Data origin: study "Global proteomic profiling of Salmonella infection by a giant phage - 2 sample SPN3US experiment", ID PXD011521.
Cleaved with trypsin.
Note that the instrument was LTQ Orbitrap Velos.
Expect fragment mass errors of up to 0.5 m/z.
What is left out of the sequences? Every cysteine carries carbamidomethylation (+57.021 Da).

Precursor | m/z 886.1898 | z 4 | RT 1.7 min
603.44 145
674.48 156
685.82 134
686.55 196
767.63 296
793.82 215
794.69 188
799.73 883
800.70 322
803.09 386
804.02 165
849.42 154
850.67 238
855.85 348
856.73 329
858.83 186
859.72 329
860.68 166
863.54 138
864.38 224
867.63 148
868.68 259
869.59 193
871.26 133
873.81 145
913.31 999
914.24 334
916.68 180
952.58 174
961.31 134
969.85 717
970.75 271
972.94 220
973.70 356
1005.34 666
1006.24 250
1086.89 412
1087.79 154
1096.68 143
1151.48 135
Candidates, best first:
  AGASGHSISLACEEYALNLPAIESYIGHSIPVSK [90%]
Monoisotopic mass: 3540.7559 Da
Precursor error: -7.3 ppm
Matched intensity: 43%
Cleavages seen: 8 of 33
Neutral mass: 3540.730 Da
Residues whose order the peaks leave open: A1-A11, C12-E13, P20-K34
Identified fragments:
  913.31 y17++
  969.85 y18++ +L
  1005.34 y19++ +A
  1086.89 y20++ +Y
  1151.48 y21++ +E
  952.58 b11
  685.82 b14++ +CEE
  803.09 b16++ +YA
  859.72 b17++ +L
  916.68 b18++ +N
  972.94 b19++ +L
  767.63 y7 or b15++
  864.38 y23+++ or b10-NH3